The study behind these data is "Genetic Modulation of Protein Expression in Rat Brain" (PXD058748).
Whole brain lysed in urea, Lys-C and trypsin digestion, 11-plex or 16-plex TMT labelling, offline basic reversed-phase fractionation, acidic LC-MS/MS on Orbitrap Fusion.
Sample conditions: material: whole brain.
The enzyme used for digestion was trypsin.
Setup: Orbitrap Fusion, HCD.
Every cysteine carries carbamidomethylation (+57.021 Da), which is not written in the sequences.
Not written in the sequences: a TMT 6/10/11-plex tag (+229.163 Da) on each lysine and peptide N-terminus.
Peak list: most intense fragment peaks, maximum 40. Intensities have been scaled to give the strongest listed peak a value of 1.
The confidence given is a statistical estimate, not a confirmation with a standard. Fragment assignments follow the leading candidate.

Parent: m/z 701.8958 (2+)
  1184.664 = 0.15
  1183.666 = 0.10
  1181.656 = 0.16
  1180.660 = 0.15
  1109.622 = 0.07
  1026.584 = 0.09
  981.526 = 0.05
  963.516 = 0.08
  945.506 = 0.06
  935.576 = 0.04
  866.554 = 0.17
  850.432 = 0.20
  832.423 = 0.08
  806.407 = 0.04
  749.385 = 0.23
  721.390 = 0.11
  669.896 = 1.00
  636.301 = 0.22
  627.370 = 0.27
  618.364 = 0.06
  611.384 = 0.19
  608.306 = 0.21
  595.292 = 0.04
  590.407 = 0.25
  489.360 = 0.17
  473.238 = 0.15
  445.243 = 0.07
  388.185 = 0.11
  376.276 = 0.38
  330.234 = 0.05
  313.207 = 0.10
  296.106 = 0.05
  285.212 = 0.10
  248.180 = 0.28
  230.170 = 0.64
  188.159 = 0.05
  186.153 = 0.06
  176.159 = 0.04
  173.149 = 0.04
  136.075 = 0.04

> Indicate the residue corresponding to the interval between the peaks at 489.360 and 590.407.
That is a gap of 101.047, so it matches threonine (T) (residue mass 101.048).

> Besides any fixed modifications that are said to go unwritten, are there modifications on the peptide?
Yes. Modification entry: oxidation on M1.

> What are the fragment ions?
669.896: p-CH4SO++
230.170: cleaved tag
376.276: y1
590.407: y3
749.385: b4-CH4SO
636.301: b3-CH4SO
850.432: b5-CH4SO
866.554: y5
489.360: y2
473.238: b2-CH4SO
1026.584: y6
963.516: b6-CH4SO
136.075: immonium Y

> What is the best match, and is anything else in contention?
M[Oxidation]CYLTIK
Match confidence: high

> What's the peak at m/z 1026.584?
The m/z 1026.584 peak is y6, meaning the last 6 residues (CYLTIK), charge 1+.

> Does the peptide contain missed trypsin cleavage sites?
No.

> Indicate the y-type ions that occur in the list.
y1, y2, y3, y5 and y6.